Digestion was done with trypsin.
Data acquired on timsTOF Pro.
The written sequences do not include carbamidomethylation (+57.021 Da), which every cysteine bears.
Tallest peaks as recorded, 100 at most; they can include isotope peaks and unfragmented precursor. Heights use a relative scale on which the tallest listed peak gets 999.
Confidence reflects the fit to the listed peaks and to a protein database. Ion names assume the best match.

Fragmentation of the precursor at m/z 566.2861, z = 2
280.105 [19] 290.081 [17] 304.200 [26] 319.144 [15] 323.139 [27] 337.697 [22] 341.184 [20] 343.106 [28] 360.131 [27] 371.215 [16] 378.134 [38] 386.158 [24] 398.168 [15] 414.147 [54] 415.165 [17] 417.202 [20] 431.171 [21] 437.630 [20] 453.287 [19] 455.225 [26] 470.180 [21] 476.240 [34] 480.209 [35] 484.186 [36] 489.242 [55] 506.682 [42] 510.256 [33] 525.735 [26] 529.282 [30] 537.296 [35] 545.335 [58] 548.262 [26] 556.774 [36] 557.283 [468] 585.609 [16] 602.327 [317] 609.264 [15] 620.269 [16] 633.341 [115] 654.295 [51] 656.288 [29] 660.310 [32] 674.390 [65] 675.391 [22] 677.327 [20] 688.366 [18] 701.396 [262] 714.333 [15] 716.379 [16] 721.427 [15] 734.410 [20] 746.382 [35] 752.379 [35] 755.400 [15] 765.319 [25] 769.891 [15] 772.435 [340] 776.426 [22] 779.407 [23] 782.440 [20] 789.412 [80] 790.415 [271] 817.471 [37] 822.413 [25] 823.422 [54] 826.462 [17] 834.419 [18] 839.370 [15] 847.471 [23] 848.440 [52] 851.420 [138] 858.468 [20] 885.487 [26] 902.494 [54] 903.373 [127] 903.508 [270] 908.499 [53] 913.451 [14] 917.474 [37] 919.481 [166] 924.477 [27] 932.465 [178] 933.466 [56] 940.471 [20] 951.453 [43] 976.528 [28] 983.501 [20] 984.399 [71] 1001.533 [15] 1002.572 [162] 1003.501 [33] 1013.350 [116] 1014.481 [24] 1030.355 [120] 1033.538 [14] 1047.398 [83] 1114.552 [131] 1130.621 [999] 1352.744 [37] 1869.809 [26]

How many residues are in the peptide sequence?
10 residues in total.

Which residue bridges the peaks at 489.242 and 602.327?
The spacing comes out at 113.085. That corresponds to leucine or isoleucine (L/I), residue mass 113.084.

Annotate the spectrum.
ion	m/z
y_4+	489.242
y_5+ +L	602.327
y_6+ +V	701.396
y_7+ +A	772.435
y_8+ +C	932.465
y_9+ +A	1003.501
b_3+ +QAC	360.131
b_4+ +A	431.171
y_7-NH3+	755.400
b_3-NH3+	343.106
b_4-NH3+	414.147
precursor-H2O++	557.283
y_8+ iso1	933.466

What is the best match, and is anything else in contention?
QACAVLNAER, probability 99%

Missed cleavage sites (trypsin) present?
Count: 0.

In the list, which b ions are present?
b3 and b4.